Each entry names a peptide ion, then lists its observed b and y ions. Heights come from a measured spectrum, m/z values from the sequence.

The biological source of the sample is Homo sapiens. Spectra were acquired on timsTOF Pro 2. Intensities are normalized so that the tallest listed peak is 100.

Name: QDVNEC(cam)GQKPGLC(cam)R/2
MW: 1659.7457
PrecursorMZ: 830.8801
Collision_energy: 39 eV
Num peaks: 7
244.093 100 b2
602.308 49 y5
730.403 45 y6
1059.452 67 b9
1075.514 69 y9
1204.556 77 y10
1318.599 56 y11

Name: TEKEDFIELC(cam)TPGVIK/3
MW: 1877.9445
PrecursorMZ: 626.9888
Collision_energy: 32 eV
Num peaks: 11
257.173 100 y5^2+
444.255 86 y8^2+
513.340 86 y5
565.318 63 y10^2+
614.387 55 y6
750.330 11 b6
774.418 45 y7
863.415 30 b7
887.502 35 y8
992.457 16 b8
1016.544 21 y9

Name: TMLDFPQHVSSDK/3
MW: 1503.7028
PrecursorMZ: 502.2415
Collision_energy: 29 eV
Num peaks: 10
436.204 41 y4
449.225 66 y8^2+
522.759 29 y9^2+
580.273 100 y10^2+
622.292 45 b11^2+
636.815 56 y11^2+
672.331 33 y6
800.390 32 y7
897.442 68 y8
1159.538 23 y10

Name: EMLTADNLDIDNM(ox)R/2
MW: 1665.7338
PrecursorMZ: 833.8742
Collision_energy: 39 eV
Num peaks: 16
261.090 52 b2
374.174 21 b3
475.222 31 b4
546.259 18 b5
551.224 34 y4
661.286 47 b6
664.308 36 y5
779.335 100 y6
888.413 30 b8
892.419 30 y7
1003.440 33 b9
1006.462 34 y8
1121.489 49 y9
1192.526 27 y10
1293.574 25 y11
1406.658 16 y12

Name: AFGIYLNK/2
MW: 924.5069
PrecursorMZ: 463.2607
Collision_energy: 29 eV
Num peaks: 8
261.156 39 y2
276.134 37 b3
374.240 53 y3
389.218 30 b4
537.303 58 y4
650.387 38 y5
707.409 100 y6
854.477 32 y7

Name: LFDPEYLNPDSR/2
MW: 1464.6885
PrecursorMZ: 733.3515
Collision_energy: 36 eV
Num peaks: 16
261.160 72 b2
262.151 63 y2
376.187 100 b3
377.178 17 y3
474.231 95 y4
588.274 93 y5
602.282 23 b5
701.358 41 y6
765.345 57 b6
864.421 45 y7
878.429 66 b7
992.472 38 b8
993.464 29 y8
1089.525 50 b9
1090.516 65 y9
1205.543 35 y10

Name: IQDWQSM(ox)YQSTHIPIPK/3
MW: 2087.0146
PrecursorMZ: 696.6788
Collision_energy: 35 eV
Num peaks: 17
242.150 62 b2
244.166 75 y2
357.177 63 b3
454.302 62 y4
567.386 68 y5
665.845 73 y11^2+
704.445 44 y6
709.361 69 y12^2+
773.390 44 y13^2+
805.493 30 y7
866.430 100 y14^2+
892.525 39 y8
923.943 49 y15^2+
987.973 28 y16^2+
1020.584 64 y9
1417.714 52 y12
1521.643 26 b12

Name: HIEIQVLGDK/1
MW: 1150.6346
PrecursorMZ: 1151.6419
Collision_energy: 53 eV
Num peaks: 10
380.193 68 b3
493.277 54 b4
531.314 39 y5
621.336 70 b5
659.372 37 y6
720.404 100 b6
833.488 45 b7
890.509 26 b8
901.499 47 y8
1005.536 89 b9

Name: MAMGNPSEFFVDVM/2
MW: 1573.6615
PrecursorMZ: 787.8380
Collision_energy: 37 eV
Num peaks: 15
249.127 68 y2
334.125 88 b3
391.147 73 b4
463.222 57 y4
505.190 100 b5
689.275 57 b7
757.359 54 y6
818.317 53 b8
965.386 84 b9
973.434 47 y8
1070.486 41 y9
1112.454 39 b10
1211.522 80 b11
1326.549 60 b12
1425.618 58 b13

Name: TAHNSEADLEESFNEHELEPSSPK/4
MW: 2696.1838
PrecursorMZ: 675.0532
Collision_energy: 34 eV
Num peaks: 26
310.151 40 b3
331.198 69 y3
356.156 54 b7^2+
413.670 41 b8^2+
470.212 68 b9^2+
511.226 52 b5
512.259 47 y9^2+
515.282 25 y5
576.780 43 y10^2+
599.255 88 b11^2+
633.802 28 y11^2+
640.269 46 b6
644.325 33 y6
711.306 48 b7
716.305 46 b13^2+
750.852 44 y13^2+
757.409 28 y7
815.373 54 y14^2+
826.333 100 b8
879.894 47 y15^2+
886.452 34 y8
936.437 59 y16^2+
939.417 34 b9
993.950 31 y17^2+
1023.511 26 y9
1068.459 38 b10

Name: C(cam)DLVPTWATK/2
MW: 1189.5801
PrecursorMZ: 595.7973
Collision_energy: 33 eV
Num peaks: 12
248.160 98 y2
276.065 85 b2
389.149 88 b3
488.217 64 b4
505.277 38 y4
585.270 44 b5
606.325 68 y5
703.377 100 y6
802.446 56 y7
872.397 50 b7
915.530 82 y8
1044.482 55 b9

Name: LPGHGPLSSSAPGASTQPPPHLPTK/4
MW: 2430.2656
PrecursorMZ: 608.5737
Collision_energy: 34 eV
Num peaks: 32
345.213 29 y3
346.708 60 y6^2+
380.211 24 b8^2+
405.224 19 b4
423.727 24 b9^2+
443.761 38 y8^2+
462.246 38 b5
502.762 47 b11^2+
507.790 30 y9^2+
559.299 27 b6
595.356 38 y5
601.830 28 y11^2+
615.317 22 b14^2+
637.349 12 y12^2+
672.383 33 b7
692.409 41 y6
714.386 31 y14^2+
749.904 38 y15^2+
759.415 26 b8
789.462 27 y7
793.420 59 y16^2+
846.447 30 b9
886.515 100 y8
933.479 31 b10
987.495 20 b21^2+
1004.516 32 b11
1014.573 21 y9
1101.569 3 b12
1159.598 24 y24^2+
1202.653 23 y11
1229.627 14 b14
1330.711 45 y13

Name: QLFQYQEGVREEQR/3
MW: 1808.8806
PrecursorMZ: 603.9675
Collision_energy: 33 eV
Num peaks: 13
303.178 16 y2
359.186 22 y5^2+
389.218 33 b3
432.220 24 y3
437.230 55 y7^2+
501.752 55 y8^2+
565.781 97 y9^2+
647.313 75 y10^2+
680.340 32 b5
711.342 100 y11^2+
784.876 45 y12^2+
841.418 48 y13^2+
873.454 18 y7